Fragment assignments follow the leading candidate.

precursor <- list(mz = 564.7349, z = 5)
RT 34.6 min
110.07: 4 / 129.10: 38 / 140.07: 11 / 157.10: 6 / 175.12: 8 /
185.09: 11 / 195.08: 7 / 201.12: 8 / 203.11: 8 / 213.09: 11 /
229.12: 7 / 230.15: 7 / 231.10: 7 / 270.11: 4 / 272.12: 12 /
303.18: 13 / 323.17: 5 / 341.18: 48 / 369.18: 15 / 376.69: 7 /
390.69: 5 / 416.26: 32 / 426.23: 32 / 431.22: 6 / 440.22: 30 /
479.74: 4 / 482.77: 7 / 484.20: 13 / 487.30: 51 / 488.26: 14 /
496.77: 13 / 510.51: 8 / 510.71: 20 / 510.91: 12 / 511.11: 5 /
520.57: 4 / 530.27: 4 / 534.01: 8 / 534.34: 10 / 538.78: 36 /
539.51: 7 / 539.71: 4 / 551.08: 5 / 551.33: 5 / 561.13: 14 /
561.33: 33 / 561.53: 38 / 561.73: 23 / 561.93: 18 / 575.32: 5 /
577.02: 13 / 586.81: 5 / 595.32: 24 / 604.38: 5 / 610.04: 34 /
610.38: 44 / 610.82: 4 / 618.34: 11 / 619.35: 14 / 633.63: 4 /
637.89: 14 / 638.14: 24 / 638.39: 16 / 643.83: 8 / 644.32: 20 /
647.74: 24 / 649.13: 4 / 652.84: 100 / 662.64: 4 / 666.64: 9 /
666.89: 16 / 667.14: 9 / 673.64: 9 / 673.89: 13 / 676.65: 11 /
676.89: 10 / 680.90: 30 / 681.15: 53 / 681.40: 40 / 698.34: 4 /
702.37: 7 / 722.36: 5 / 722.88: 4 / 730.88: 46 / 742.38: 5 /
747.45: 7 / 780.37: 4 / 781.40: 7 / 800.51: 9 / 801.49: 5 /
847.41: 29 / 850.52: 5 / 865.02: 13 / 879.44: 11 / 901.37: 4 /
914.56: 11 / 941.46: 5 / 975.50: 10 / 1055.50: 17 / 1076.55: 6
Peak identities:
* 110.07 = Imm-H
* 129.10 = a2
* 157.10 = b2
* 230.15 = y2-H2O
* 272.12 = b3
* 431.22 = b8-H2O²⁺
* 440.22 = b8²⁺
* 488.26 = b9-NH3²⁺
* 496.77 = b9²⁺
* 510.51 = y22⁵⁺
* 510.71 = y22⁵⁺ iso1
* 510.91 = y22⁵⁺ iso2
* 511.11 = y22⁵⁺ iso3
* 534.01 = y14³⁺
* 534.34 = y14³⁺ iso1
* 561.13 = precursor-H2O⁵⁺
* 561.33 = precursor-NH3⁵⁺
* 561.53 = precursor-NH3⁵⁺ iso1
* 561.73 = precursor-NH3⁵⁺ iso2
* 561.93 = precursor-NH3⁵⁺ iso3
* 577.02 = y15³⁺
* 610.04 = y16³⁺
* 610.38 = y16³⁺ iso1
* 610.82 = b11²⁺
* 619.35 = y5
* 647.74 = y17³⁺
* 742.38 = b7
* 747.45 = y6
* 800.51 = y14²⁺
* 865.02 = y15²⁺
* 879.44 = b8
* 914.56 = y16²⁺
* 975.50 = b9-NH3
Likeliest peptide: VGDLRNSHIVEASIRAKLIKSRQTK
How sure: 90%
Theoretical neutral mass: 2818.6253 Da
Bonds covered: 9 of 24
Source protein: G protein-activated inward rectifier potassium channel 4 (KCNJ5, P48544)
Position in protein: 221-245
Protein's organism: Homo sapiens
Measured neutral mass: 2818.638 Da
Stretches of unproven order: V1-G2, L4-S7, A12-I19, S21-K25

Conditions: Source organism: Homo sapiens. The proteins had been digested by trypsin. The fragments were produced by HCD.